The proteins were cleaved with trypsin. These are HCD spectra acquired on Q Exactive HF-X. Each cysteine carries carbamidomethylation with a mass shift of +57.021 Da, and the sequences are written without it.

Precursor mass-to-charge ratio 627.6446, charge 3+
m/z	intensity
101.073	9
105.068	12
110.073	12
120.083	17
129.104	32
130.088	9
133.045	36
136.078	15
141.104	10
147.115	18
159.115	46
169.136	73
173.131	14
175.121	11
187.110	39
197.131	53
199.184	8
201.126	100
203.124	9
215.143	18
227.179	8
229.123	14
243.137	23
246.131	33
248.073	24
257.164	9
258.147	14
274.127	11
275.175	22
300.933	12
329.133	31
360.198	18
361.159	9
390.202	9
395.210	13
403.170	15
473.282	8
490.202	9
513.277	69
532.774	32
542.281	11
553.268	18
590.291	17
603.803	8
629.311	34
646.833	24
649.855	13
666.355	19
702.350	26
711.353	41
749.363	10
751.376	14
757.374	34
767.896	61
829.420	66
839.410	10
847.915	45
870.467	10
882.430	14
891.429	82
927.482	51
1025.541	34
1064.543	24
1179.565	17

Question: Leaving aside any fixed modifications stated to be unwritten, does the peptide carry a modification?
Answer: No, nothing to report.

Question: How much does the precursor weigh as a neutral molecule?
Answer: Evaluating 3 × (m/z − 1.00728) gives 1879.912 Da.

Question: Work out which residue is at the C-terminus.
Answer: Arginine, written R.

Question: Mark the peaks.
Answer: 175.121 y1 | 395.210 y3 | 542.281 y4 | 629.311 y5 | 757.374 y6 | 870.467 y7 | 927.482 y8 | 1064.543 y9 | 532.774 y9++ | 1179.565 y10 | 590.291 y10++ | 646.833 y11++ | 711.353 y12++ | 767.896 y13++ | 847.915 y14++ | 891.429 y15++ | 187.110 b2 | 839.410 y14-NH3++ | 882.430 y15-H2O++ | 329.133 b3-H2O | 159.115 a2 | 215.143 internal LE-CO | 243.137 internal LE | 246.131 internal CL-CO | 248.073 internal SC | 274.127 internal CL | 361.159 internal SCL | 403.170 internal CLE | 490.202 internal SCLE | 101.073 Imm-Q | 110.073 Imm-H | 120.083 Imm-F | 133.045 Imm-C(cam) | 136.078 Imm-Y

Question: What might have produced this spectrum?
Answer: VSCLELDHGIQSFGYR
Match confidence: 99%
Likely interfering peptide: DIPVYLYDQK [z=2] - 147.115 y1 | 229.123 b2 | 275.175 y2 | 390.202 y3 | 553.268 y4 | 666.355 y5 | 829.420 y6 | 1025.541 y8